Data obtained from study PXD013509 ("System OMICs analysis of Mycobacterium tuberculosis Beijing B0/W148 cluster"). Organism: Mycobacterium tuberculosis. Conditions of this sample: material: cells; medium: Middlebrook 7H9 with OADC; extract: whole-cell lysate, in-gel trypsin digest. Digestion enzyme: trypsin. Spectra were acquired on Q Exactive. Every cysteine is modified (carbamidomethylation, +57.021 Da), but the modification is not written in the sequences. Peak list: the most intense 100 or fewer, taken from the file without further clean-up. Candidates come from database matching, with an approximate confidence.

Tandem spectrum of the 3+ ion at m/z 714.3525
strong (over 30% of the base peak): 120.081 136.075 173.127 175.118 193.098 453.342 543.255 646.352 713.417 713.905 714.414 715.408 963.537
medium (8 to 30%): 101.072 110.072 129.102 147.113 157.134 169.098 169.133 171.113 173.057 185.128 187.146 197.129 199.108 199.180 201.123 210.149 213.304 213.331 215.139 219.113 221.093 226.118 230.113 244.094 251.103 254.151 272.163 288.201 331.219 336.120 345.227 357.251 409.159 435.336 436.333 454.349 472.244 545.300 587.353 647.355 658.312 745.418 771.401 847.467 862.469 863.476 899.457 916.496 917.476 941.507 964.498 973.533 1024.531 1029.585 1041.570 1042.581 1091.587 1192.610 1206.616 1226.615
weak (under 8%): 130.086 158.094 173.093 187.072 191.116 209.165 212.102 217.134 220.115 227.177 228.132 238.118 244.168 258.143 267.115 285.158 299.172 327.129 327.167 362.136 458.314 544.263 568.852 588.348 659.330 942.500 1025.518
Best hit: TPGATDKDYYLGNVTAEGLR (prob. 99%)
Matched intensity: 26%
Cleavages seen: 11 of 19
Source protein: NADH-quinone oxidoreductase subunit I (nuoI, P9WJG9)
Measured neutral mass: 2140.036 Da
Residues the ladder does not order: T1-P2, G3-A4, T5-Y9, G12-N13, A16-E17
Interpreted peaks:
136.075	immonium Y
158.094	y1-NH3
171.113	a2
175.118	y1
199.108	b2
212.102	int. GAT-H2O
226.118	int. PGA
228.132	a3
230.113	int. GAT
238.118	b3-H2O
254.151	int. VTA-H2O
272.163	int. VTA
285.158	int. LGN
288.201	y2
299.172	a4
327.167	b4
345.227	y3
545.300	y5
646.352	y6
647.355	y6 iso1
745.418	y7
899.457	y9-NH3
916.496	y9
1029.585	y10
1192.610	y11